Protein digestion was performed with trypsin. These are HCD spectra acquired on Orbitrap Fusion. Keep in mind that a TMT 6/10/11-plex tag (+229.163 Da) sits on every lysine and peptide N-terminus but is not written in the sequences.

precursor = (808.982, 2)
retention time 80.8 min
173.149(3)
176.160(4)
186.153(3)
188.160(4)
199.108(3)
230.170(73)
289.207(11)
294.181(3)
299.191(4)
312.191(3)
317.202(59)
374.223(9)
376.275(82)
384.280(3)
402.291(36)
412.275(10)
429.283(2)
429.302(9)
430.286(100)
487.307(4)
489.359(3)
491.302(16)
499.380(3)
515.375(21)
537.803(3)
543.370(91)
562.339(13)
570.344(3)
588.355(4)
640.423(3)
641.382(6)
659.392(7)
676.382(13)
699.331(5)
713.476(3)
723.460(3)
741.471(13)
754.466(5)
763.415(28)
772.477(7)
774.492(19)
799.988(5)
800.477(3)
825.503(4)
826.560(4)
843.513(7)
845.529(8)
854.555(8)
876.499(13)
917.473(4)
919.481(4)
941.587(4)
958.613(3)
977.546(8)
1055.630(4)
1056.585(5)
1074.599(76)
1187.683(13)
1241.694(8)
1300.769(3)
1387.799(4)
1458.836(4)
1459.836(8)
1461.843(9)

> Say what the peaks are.
- 376.275: y1
- 491.302: y2
- 562.339: y3
- 676.382: y4
- 763.415: y5
- 876.499: y6
- 977.546: y7
- 1074.599: y8
- 537.803: y8^2+
- 1187.683: y9
- 1300.769: y10
- 317.202: b1
- 430.286: b2
- 543.370: b3
- 640.423: b4
- 741.471: b5
- 854.555: b6
- 941.587: b7
- 1055.630: b8
- 1241.694: b10
- 1056.585: y8-H2O
- 412.275: b2-H2O
- 723.460: b5-H2O
- 289.207: a1
- 402.291: a2
- 515.375: a3
- 713.476: a5
- 826.560: a6
- 800.477: precursor-NH3^2+
- 199.108: int PT
- 294.181: int LPT-H2O
- 312.191: int LPT
- 230.170: intact tag

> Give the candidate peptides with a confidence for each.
{"SILPTLSNADK": "secure, 99%"}

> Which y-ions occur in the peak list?
y1, y2, y3, y4, y5, y6, y7, y8, y9 and y10.

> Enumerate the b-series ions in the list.
b1, b2, b3, b4, b5, b6, b7, b8 and b10.

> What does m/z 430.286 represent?
For m/z 430.286, the assignment is b2: the first 2 residues (SI), charge 1+.

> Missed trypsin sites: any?
No missed sites.